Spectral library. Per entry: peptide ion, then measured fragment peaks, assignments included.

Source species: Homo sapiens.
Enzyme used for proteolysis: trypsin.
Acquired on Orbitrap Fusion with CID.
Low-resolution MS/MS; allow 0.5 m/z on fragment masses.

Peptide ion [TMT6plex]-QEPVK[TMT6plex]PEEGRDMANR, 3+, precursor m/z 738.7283
• 358.12, Intensität 101 <b1>
• 410.28, Intensität 145 <y7^2>
• 465.89, Intensität 90
• 474.50, Intensität 237
• 487.18, Intensität 270 <b2>
• 491.14, Intensität 432 <y4>
• 520.66, Intensität 127
• 632.35, Intensität 398
• 633.86, Intensität 177 <b7^2>
• 642.81, Intensität 106
• 671.81, Intensität 96
• 673.02, Intensität 123
• 680.60, Intensität 188
• 681.24, Intensität 181
• 681.89, Intensität 129
• 684.33, Intensität 111
• 685.10, Intensität 89
• 686.20, Intensität 416
• 687.11, Intensität 351
• 689.55, Intensität 119 <b8-H2O^2>
• 690.79, Intensität 91
• 697.43, Intensität 102
• 698.56, Intensität 184 <b8^2>
• 703.57, Intensität 485
• 705.14, Intensität 97
• 706.54, Intensität 668
• 708.46, Intensität 394
• 709.30, Intensität 125
• 712.02, Intensität 276
• 713.03, Intensität 227
• 714.09, Intensität 87
• 715.25, Intensität 114
• 716.40, Intensität 205
• 717.38, Intensität 412
• 718.70, Intensität 999
• 720.70, Intensität 719
• 722.28, Intensität 135
• 723.37, Intensität 304
• 724.54, Intensität 276
• 726.64, Intensität 458
• 727.61, Intensität 652
• 729.78, Intensität 693
• 732.73, Intensität 294 <p-H2O^3>
• 783.92, Intensität 89
• 853.29, Intensität 103
• 855.96, Intensität 189
• 862.20, Intensität 537
• 862.87, Intensität 298 <b11^2>
• 864.48, Intensität 676 <y13^2>
• 919.88, Intensität 171
• 928.78, Intensität 135
• 931.20, Intensität 96
• 932.14, Intensität 103
• 950.50, Intensität 94
• 984.39, Intensität 223
• 992.95, Intensität 100
• 1011.74, Intensität 97 <b14-H2O^2>
• 1020.06, Intensität 797
• 1021.28, Intensität 343
• 1028.06, Intensität 261
• 1028.88, Intensität 791
• 1029.74, Intensität 407
• 1030.40, Intensität 303
• 1266.44, Intensität 101
Confidence in the match: 99%

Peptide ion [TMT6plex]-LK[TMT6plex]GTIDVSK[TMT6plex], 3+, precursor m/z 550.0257
• 230.14, Intensität 125
• 295.21, Intensität 151
• 328.61, Intensität 56
• 338.15, Intensität 169
• 357.10, Intensität 60
• 376.30, Intensität 99 <y1>
• 415.71, Intensität 76
• 429.70, Intensität 142 <b4^2>
• 432.11, Intensität 55
• 434.20, Intensität 70
• 437.27, Intensität 126
• 442.72, Intensität 232
• 443.33, Intensität 266
• 463.31, Intensität 107 <y2>
• 467.59, Intensität 78
• 468.23, Intensität 97
• 483.80, Intensität 85
• 486.22, Intensität 104 <b5^2>
• 489.75, Intensität 297
• 490.50, Intensität 64
• 492.55, Intensität 531
• 496.49, Intensität 105
• 505.69, Intensität 262
• 507.24, Intensität 110
• 514.70, Intensität 67
• 515.50, Intensität 66
• 522.39, Intensität 64
• 523.70, Intensität 97
• 528.53, Intensität 70
• 529.70, Intensität 313
• 533.52, Intensität 117
• 535.50, Intensität 526
• 538.10, Intensität 103
• 541.56, Intensität 226
• 543.92, Intensität 852 <b6^2>
• 562.43, Intensität 234 <y3>
• 565.28, Intensität 207
• 566.27, Intensität 94
• 571.94, Intensität 71
• 593.32, Intensität 103 <b7^2>
• 628.49, Intensität 102
• 636.69, Intensität 74
• 645.83, Intensität 73
• 647.34, Intensität 73
• 653.62, Intensität 119 <y8^2>
• 655.23, Intensität 162
• 656.07, Intensität 383
• 664.29, Intensität 260
• 665.61, Intensität 174
• 670.32, Intensität 186
• 677.33, Intensität 90 <y4>
• 701.24, Intensität 122
• 709.95, Intensität 237
• 713.35, Intensität 94
• 730.27, Intensität 89
• 736.85, Intensität 151
• 737.68, Intensität 90
• 738.56, Intensität 80
• 745.50, Intensität 798
• 746.27, Intensität 503
• 747.30, Intensität 999
• 763.31, Intensität 152
• 764.34, Intensität 93
• 1059.30, Intensität 69
Confidence in the match: 99%

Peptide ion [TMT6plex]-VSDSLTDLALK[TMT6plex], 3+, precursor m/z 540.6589
• 230.14, Intensität 23
• 358.68, Intensität 24
• 376.28, Intensität 513 <y1>
• 377.30, Intensität 56 <y1 iso1>
• 408.04, Intensität 23
• 416.78, Intensität 26
• 427.04, Intensität 72
• 441.27, Intensität 57
• 442.27, Intensität 35
• 443.30, Intensität 22
• 465.21, Intensität 45
• 466.00, Intensität 23
• 471.16, Intensität 55
• 474.37, Intensität 55
• 476.28, Intensität 25
• 484.21, Intensität 33
• 488.28, Intensität 26
• 489.26, Intensität 352 <y2>
• 490.31, Intensität 83 <y2 iso1>
• 491.31, Intensität 67
• 492.22, Intensität 25
• 496.49, Intensität 49
• 505.07, Intensität 73
• 505.68, Intensität 88
• 506.53, Intensität 36
• 507.62, Intensität 35
• 509.27, Intensität 22
• 512.46, Intensität 49
• 513.30, Intensität 28
• 513.98, Intensität 26
• 516.66, Intensität 45
• 517.67, Intensität 22
• 518.47, Intensität 23
• 519.33, Intensität 43
• 521.91, Intensität 94 <b8-H2O^2>
• 522.84, Intensität 113
• 523.88, Intensität 47
• 525.40, Intensität 50
• 526.29, Intensität 25
• 527.12, Intensität 49
• 529.29, Intensität 24
• 529.96, Intensität 30
• 530.74, Intensität 280 <b8^2>
• 531.37, Intensität 186 <b3>
• 532.00, Intensität 227
• 533.47, Intensität 28
• 534.56, Intensität 35
• 557.34, Intensität 52
• 558.28, Intensität 43
• 560.38, Intensität 125 <y3>
• 561.50, Intensität 33 <y3 iso1>
• 566.40, Intensität 999 <b9^2>
• 610.32, Intensität 66
• 622.94, Intensität 622 <b10^2>
• 634.40, Intensität 22
• 651.95, Intensität 29
• 653.85, Intensität 39
• 683.83, Intensität 32
• 687.20, Intensität 69
• 704.00, Intensität 22
• 731.37, Intensität 24 <b5>
• 764.66, Intensität 27
• 947.18, Intensität 66
• 948.21, Intensität 25
Confidence in the match: 99%

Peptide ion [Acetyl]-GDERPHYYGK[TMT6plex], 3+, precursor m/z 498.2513
• 260.58, Intensität 18
• 299.15, Intensität 146 <b5^2>
• 300.19, Intensität 17
• 304.22, Intensität 24
• 327.12, Intensität 43
• 328.15, Intensität 35
• 342.41, Intensität 51
• 344.60, Intensität 28
• 345.64, Intensität 39
• 353.84, Intensität 227
• 367.81, Intensität 465 <b6^2>
• 371.54, Intensität 31
• 376.34, Intensität 60 <y1>
• 380.38, Intensität 114 <y4^2>
• 384.02, Intensität 123 <y7^3>
• 421.19, Intensität 93
• 423.78, Intensität 44
• 427.02, Intensität 999 <y8^3>
• 428.02, Intensität 34
• 429.59, Intensität 58
• 432.54, Intensität 58
• 433.35, Intensität 613 <y2>
• 434.28, Intensität 93 <y2 iso1>
• 435.38, Intensität 140
• 440.30, Intensität 18
• 449.49, Intensität 502 <b7^2>
• 452.23, Intensität 28
• 453.63, Intensität 20
• 460.31, Intensität 37
• 461.60, Intensität 20
• 465.46, Intensität 77
• 466.75, Intensität 32
• 470.72, Intensität 47
• 472.22, Intensität 45
• 473.04, Intensität 17
• 477.03, Intensität 134
• 480.37, Intensität 45
• 482.05, Intensität 21
• 484.08, Intensität 122
• 486.53, Intensität 38
• 489.40, Intensität 43
• 492.36, Intensität 163 <p-H2O^3>
• 516.90, Intensität 163
• 520.35, Intensität 49
• 530.92, Intensität 155 <b8^2>
• 559.47, Intensität 34 <b9^2>
• 566.94, Intensität 22
• 575.43, Intensität 34 <y7^2>
• 595.31, Intensität 24
• 596.40, Intensität 607 <y3>
• 597.54, Intensität 112 <y3 iso1>
• 625.40, Intensität 17
• 633.37, Intensität 19
• 640.17, Intensität 43
• 659.62, Intensität 19
• 667.45, Intensität 41
• 668.12, Intensität 44
• 668.85, Intensität 60
• 670.03, Intensität 38
• 697.84, Intensität 28
• 734.53, Intensität 579 <b6>
• 759.27, Intensität 110 <y4>
• 760.38, Intensität 31 <y4 iso1>
• 897.12, Intensität 31
Confidence in the match: 99%